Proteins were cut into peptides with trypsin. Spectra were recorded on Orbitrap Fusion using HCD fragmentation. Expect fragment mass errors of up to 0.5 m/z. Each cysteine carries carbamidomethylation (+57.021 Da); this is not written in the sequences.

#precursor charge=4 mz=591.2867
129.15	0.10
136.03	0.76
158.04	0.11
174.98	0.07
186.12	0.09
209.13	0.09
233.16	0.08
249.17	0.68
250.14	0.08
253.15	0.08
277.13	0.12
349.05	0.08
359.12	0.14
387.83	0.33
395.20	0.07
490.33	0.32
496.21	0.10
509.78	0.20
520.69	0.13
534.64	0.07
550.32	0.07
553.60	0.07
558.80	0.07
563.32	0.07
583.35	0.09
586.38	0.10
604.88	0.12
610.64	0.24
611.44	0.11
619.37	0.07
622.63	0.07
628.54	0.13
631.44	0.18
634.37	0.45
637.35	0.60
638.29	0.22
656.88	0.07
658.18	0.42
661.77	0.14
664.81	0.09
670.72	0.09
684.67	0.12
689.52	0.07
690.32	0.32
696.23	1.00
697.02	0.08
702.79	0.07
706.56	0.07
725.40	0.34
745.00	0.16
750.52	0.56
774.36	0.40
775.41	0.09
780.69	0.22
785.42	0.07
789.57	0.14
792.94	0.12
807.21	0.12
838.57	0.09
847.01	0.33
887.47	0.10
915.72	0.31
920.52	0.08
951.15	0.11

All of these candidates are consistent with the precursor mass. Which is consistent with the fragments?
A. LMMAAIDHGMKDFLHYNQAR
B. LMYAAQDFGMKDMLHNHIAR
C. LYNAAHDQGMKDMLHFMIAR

Selected: C, LYNAAHDQGMKDMLHFMIAR. Matched b and y ions stand at 5 for A, 14 for B and 24 for C.

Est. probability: 0.99
Fragment assignments:
y18(3+)	696.23
imm(Y)	136.03
a2	249.17
y5	637.35
y19(3+)	750.52
y16(3+)	634.37
y17(3+)	658.18
y6	774.36
y12(2+)	725.40
y6(2+)	387.83
y14(2+)	847.01
y4	490.33
y15(2+)	915.72
y5 M+1	638.29
y8(2+)	509.78
y10(2+)	631.44
y3	359.12
y13(2+)	789.57
b2	277.13
y16(2+)	951.15
y1-NH3	158.04
y7	887.47
y6 M+1	775.41
b18(3+)	706.56
y5-H2O	619.37
b7	785.42
y1	174.98